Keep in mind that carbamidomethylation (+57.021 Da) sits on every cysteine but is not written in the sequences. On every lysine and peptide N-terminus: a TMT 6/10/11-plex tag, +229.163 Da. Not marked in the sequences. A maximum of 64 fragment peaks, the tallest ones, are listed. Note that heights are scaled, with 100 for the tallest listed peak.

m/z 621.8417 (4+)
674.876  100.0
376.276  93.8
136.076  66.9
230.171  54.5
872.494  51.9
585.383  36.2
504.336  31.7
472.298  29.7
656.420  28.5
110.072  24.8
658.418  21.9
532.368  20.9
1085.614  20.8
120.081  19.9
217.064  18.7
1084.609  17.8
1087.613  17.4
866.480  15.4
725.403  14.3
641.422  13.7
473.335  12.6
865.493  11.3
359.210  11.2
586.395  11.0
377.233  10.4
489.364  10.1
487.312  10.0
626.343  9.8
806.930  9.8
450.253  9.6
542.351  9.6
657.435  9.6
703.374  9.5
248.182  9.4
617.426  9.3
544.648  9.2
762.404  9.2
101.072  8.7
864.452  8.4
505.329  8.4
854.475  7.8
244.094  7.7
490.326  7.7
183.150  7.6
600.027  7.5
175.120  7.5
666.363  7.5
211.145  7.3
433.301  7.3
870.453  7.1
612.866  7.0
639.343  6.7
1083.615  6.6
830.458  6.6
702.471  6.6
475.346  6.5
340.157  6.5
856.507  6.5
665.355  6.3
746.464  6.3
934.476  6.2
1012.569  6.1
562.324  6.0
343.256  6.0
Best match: EIIATDYTPQNLQELQK with a sodium ion in place of a proton (+21.982 Da) (unlocalised) 90%
Identified fragments: 674.88 is y9²⁺; 376.28 is y1; 136.08 is immonium Y; 230.17 is tag ion; 872.49 is b6; 585.38 is b3; 504.34 is y2; 472.30 is b2; 656.42 is b4; 725.40 is y10²⁺; 359.21 is b1; 487.31 is y2-NH3; 626.34 is y8²⁺; 806.93 is y11²⁺; 617.43 is y3; 101.07 is immonium Q; 864.45 is y12²⁺; 854.48 is b6-H2O; 666.36 is y9-NH3²⁺; 562.32 is y7²⁺

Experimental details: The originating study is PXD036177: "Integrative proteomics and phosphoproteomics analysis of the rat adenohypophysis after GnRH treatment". The sample was obtained from Rattus norvegicus. Experimental condition: material: adenohypophysis; multiplexed conditions: negative control and GnRH (gonadorelin) treated. The protease used was trypsin. Fragmentation by HCD; spectra measured on Q Exactive HF.